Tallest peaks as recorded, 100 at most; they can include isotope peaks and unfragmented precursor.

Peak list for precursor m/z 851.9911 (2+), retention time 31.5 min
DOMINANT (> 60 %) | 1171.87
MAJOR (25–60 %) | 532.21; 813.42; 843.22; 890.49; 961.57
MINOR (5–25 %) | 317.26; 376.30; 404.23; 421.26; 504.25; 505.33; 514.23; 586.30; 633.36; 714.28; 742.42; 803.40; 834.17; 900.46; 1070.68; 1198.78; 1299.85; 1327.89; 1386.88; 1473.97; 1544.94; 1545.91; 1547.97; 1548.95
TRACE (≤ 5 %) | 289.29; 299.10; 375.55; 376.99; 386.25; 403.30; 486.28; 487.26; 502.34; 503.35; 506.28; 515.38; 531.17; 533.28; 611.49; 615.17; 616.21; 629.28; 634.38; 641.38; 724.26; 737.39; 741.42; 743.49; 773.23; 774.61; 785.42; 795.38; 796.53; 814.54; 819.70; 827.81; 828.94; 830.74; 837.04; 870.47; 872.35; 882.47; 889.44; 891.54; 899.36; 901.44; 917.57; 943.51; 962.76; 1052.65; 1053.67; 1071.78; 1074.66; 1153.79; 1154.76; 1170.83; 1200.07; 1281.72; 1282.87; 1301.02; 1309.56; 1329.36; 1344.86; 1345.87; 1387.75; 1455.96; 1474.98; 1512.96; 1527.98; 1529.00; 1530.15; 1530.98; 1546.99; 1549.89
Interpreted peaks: y1 +K[+229.1629] = 376.30 | y2 +E = 505.33 | y3 +Q = 633.36 | y4 +K[+42.0106] = 803.40 | y5 +S = 890.49 | y6 +A = 961.57 | y7 +L = 1074.66 | y8 +P = 1171.87 | y8^2 = 586.30 | y10 +SQ = 1386.88 | b1 +[+229.1629]-S = 317.26 | b2 +S = 404.23 | b3 +Q = 532.21 | b4 +P = 629.28 | b5 +L = 742.42 | b6 +A = 813.42 | b7 +S = 900.46 | b8 +K[+42.0106] = 1070.68 | b9 +Q = 1198.78 | b10 +E = 1327.89 | y2-H2O = 487.26 | y8-H2O = 1153.79 | y9-H2O^2 = 641.38 | b2-H2O = 386.25 | b3-H2O = 514.23 | b8-H2O = 1052.65 | a3 = 504.25 | precursor-H2O^2 = 843.22 | y2 13C = 506.28 | b3-H2O 13C = 515.38 | b3 13C = 533.28 | y3 13C = 634.38 | b5 13C = 743.49 | b6 13C = 814.54 | y5 13C = 891.54 | b7 13C = 901.44 | y6 13C = 962.76 | b8 13C = 1071.78 | y8-H2O 13C = 1154.76 | y10 13C = 1387.75
Interpretation: [+229.1629]-SSQPLASK[+42.0106]QEK[+229.1629] [high]
Chemical formula: C68[13C]8H129N17[15N]2O24
Precursor mass error: +0.6 ppm
Bonds covered: 10 of 10
Protein match: High mobility group protein HMG-I/HMG-Y (HMGA1, P17096)

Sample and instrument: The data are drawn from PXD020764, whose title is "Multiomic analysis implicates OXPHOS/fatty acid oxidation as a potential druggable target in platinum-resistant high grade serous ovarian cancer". In terms of species, the sample is from Homo sapiens. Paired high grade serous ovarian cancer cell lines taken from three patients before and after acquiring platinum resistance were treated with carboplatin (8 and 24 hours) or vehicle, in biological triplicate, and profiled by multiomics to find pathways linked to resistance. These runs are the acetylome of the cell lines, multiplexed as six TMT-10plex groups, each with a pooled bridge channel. Conditions of this sample: material: cells; health: high grade serous ovarian cancer; extract: acetyl-lysine peptide enrichment (acetylome); multiplexed conditions: cell line pairs (platinum-sensitive and resistant), carboplatin 8 h, 24 h or vehicle, plus bridge channel. Cleavage enzyme: trypsin. Recorded with CID fragmentation (instrument: Orbitrap Fusion). Low-resolution MS/MS; allow 0.5 m/z on fragment masses.